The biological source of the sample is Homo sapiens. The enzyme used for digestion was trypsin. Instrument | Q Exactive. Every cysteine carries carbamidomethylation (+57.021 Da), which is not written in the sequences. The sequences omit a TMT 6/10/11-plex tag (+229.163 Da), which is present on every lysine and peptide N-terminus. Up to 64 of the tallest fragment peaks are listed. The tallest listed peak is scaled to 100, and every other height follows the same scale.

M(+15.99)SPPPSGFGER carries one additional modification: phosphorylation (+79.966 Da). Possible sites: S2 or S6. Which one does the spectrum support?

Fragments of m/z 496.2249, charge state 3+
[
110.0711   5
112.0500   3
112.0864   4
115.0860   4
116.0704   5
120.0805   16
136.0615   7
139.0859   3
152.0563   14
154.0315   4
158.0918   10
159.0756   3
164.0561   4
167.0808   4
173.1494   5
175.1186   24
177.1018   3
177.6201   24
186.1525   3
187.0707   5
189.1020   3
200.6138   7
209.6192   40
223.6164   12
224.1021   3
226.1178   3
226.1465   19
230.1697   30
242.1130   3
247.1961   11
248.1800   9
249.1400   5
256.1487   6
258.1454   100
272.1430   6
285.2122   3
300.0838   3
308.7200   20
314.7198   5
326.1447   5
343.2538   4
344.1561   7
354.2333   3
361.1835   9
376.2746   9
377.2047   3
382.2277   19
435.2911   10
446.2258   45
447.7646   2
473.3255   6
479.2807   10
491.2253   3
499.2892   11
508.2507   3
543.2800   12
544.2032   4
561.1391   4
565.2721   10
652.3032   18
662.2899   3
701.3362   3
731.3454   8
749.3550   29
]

The site is S2: M(+15.99)S(+79.97)PPPSGFGER. Ion evidence (b2 at 544.2032, y6 at 652.3032 and y7 at 749.3550) fits S2, not S6.

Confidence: almost certain, 99%
Fragment matches:
ion	m/z
immonium R-17	112.0864
immonium F	120.0805
y1-17	158.0918
y1	175.1186
internal PSG-18	224.1021
whole tag	230.1697
internal PSG	242.1130
y3-17	344.1561
y3	361.1835
b1	377.2047
b2-98	446.2258
y4-17	491.2253
y4	508.2507
b3-98	543.2800
b2	544.2032
y5	565.2721
y6	652.3032
y7-18	731.3454
y7	749.3550